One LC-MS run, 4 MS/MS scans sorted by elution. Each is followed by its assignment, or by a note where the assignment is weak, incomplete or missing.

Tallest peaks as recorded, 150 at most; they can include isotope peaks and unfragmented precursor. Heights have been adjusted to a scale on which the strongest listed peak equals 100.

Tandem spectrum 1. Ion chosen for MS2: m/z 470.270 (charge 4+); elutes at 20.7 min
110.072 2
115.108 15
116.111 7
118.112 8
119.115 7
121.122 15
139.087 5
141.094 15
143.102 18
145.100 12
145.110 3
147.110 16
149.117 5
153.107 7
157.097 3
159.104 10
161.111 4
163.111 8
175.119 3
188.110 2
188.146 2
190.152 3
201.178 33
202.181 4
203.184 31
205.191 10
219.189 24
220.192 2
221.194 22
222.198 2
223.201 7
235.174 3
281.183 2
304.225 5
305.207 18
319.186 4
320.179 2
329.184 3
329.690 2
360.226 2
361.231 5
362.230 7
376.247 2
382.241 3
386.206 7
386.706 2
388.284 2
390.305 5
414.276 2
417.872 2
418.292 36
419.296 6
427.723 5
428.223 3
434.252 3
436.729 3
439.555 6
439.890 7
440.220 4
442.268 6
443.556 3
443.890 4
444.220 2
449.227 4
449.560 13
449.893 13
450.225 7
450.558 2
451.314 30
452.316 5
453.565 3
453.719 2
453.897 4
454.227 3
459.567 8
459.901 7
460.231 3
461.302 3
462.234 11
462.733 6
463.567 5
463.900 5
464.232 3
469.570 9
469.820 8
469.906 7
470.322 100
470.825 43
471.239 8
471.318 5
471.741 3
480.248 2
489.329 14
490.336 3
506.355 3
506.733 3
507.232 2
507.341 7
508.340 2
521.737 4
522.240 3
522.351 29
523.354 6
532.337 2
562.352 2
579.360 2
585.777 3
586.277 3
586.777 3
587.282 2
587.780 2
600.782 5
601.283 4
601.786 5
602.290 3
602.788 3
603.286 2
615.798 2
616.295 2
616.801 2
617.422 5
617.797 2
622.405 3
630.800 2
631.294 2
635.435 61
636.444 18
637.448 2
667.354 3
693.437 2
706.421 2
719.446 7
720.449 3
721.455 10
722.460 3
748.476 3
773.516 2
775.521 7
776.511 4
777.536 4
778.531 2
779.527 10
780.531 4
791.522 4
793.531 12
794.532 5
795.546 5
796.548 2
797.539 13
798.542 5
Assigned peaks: imm. H 110.072 | reporter 115.108 | reporter 116.111 | reporter 118.112 | reporter 119.115 | reporter 121.122 | b3-H2O++ 320.179 | b3++ 329.184 | b4++ 386.206 | b4++ isotope 386.706 | a1 414.276 | b5-H2O++ 427.723 | b5-H2O++ isotope 428.223 | b5++ 436.729 | b1 442.268 | y1 451.314 | y1 isotope 452.316 | b6++ 480.248 | y2-NH3 562.352
Candidate: (itraq8)-HSQNTSLINQK(itraq8) (possible)

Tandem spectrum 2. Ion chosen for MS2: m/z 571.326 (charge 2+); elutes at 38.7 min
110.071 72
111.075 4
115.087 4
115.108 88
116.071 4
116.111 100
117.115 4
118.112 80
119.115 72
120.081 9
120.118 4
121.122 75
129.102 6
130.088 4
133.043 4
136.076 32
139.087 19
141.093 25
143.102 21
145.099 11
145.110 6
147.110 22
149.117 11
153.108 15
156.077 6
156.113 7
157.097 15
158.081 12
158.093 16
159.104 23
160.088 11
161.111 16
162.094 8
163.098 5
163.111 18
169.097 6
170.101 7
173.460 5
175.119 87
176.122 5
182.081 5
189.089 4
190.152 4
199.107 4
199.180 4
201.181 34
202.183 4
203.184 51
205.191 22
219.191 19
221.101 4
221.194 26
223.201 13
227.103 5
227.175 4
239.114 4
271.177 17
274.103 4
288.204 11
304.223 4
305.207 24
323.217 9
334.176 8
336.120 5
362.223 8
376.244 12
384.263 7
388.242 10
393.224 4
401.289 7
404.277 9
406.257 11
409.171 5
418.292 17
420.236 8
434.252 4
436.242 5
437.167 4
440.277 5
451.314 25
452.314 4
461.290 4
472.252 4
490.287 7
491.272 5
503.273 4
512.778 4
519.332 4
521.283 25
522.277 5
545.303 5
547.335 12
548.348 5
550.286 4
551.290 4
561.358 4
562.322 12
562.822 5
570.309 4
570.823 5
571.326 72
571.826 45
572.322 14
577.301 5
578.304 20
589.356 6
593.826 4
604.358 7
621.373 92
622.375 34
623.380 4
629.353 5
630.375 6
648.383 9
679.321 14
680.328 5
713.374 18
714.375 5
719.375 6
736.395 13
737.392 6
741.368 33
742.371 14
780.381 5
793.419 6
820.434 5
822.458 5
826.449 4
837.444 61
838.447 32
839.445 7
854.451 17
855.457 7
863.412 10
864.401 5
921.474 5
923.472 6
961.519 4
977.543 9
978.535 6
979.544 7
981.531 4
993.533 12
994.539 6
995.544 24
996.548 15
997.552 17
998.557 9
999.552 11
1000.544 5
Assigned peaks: reporter 115.108 | reporter 116.111 | reporter 117.115 | reporter 118.112 | reporter 119.115 | reporter 120.118 | reporter 121.122 | imm. Y 136.076 | y1-NH3 158.093 | y1 175.119 | y1 isotope 176.122 | y2-NH3 271.177 | y2 288.204 | internal-GYL 334.176 | y3-NH3 384.263 | y3 401.289 | b1 406.257 | b2-H2O 503.273 | b2 521.283 | prec-H2O++ 562.322 | prec-H2O++ isotope 562.822 | prec++ 571.326 | prec++ isotope 571.826 | b3 578.304 | y5 621.373 | y5 isotope 622.375 | y5 2nd isotope 623.380 | a4 713.374 | a4 isotope 714.375 | y6-NH3 719.375 | y6 736.395 | y6 isotope 737.392 | b4 741.368 | b4 isotope 742.371 | b5 854.451 | b5 isotope 855.457
Candidate: (itraq8)-TDGYLLR (confident)

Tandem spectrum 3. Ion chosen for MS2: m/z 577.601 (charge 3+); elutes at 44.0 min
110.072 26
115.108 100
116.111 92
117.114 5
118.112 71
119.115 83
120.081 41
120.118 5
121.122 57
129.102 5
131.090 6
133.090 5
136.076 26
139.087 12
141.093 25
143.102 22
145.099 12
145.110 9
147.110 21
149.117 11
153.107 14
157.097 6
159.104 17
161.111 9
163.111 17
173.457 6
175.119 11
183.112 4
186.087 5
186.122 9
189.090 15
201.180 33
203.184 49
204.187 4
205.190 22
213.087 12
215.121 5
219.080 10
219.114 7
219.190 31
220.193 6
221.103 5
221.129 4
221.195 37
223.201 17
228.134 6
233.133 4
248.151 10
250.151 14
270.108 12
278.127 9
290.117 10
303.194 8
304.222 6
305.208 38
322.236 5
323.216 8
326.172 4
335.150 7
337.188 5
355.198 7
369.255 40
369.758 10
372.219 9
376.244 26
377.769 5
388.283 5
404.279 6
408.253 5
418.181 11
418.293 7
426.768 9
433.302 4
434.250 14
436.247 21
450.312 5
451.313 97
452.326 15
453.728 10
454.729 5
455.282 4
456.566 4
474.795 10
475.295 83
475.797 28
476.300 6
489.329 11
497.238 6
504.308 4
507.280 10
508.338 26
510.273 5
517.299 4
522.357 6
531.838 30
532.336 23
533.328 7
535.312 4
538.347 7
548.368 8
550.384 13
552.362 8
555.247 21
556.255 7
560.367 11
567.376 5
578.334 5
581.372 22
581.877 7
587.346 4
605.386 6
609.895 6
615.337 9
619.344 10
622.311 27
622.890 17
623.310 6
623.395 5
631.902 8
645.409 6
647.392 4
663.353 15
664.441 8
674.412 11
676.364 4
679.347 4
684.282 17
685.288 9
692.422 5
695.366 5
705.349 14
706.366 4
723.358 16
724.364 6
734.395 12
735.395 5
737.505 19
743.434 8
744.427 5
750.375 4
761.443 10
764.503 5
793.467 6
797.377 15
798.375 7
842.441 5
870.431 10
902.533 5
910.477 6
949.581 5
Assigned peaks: imm. H 110.072 | reporter 115.108 | reporter 116.111 | reporter 117.114 | reporter 118.112 | reporter 119.115 | reporter 120.118 | reporter 121.122 | y1 175.119 | y2 335.150 | a1 408.253 | y3-CH4SO 418.181 | b1 436.247 | b2 507.280 | y8++ 555.247 | b3 622.311 | b3 isotope 623.310 | y5-CH4SO 684.282 | y5-CH4SO isotope 685.288 | a4 695.366 | b4-H2O 705.349 | b4 723.358 | b4 isotope 724.364 | b5 870.431
Candidate: (itraq8)-MADTFLEHM(ox)C(cam)R (possible)

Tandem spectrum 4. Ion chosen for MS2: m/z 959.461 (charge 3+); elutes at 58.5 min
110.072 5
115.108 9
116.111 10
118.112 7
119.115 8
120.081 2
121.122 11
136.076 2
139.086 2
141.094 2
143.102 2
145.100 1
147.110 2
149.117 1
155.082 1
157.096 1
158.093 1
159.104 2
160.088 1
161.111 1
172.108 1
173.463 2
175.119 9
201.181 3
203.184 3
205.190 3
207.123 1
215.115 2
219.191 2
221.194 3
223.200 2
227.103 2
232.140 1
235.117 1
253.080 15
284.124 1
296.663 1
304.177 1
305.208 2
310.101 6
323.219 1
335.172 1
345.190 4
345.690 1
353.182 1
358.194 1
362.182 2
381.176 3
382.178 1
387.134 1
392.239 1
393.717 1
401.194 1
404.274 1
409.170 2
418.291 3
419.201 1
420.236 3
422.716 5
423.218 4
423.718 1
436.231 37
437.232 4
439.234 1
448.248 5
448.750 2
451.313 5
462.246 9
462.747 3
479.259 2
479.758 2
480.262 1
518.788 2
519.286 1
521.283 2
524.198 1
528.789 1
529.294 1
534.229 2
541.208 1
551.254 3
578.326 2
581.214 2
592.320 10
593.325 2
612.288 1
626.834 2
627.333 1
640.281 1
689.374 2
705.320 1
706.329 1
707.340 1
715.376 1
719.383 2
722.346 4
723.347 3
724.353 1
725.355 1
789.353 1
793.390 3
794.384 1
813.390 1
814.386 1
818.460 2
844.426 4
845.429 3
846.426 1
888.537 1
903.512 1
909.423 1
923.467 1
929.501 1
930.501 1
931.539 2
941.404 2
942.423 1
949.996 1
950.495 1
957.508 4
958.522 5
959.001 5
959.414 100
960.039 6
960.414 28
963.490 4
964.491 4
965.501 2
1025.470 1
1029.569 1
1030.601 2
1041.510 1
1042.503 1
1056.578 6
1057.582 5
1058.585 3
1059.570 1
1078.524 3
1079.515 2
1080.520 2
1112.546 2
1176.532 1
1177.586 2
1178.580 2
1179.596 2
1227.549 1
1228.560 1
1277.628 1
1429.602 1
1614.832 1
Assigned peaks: imm. H 110.072 | reporter 115.108 | reporter 116.111 | reporter 118.112 | reporter 119.115 | reporter 121.122 | imm. Y 136.076 | y1-NH3 158.093 | y1 175.119 | b1 392.239 | b6++ 462.246 | b6++ isotope 462.747 | b7++ 518.788 | b7++ isotope 519.286 | b2 521.283 | b3 592.320 | b3 isotope 593.325 | b9-H2O++ 626.834 | b9-H2O++ isotope 627.333 | b4 689.374 | y6 814.386 | b6 923.467 | y7 942.423 | y9 1176.532
Candidate: (itraq8)-SEAPPHIFSISDNAYQYM(ox)LTDR as its M+1 isotope (likely); alternatively (itraq8)-SEAPPHIFSISDN(deam)AYQYM(ox)LTDR (unlikely)
Either deamidation, or the instrument picked a heavier isotope.

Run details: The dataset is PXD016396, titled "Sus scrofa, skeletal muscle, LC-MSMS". Sample source (organism): Sus scrofa domesticus. The sample: run type: fraction series; strain: Duroc x Landrace x Large White crossbred; material: longissimus dorsi skeletal muscle; multiplexed diets: control (1.31% lysine), lysine deficiency (0.83% lysine), lysine rescue, pooled reference; fraction: 14. The enzyme used for digestion was trypsin. Acquisition details: instrument Orbitrap Fusion, fragmentation HCD.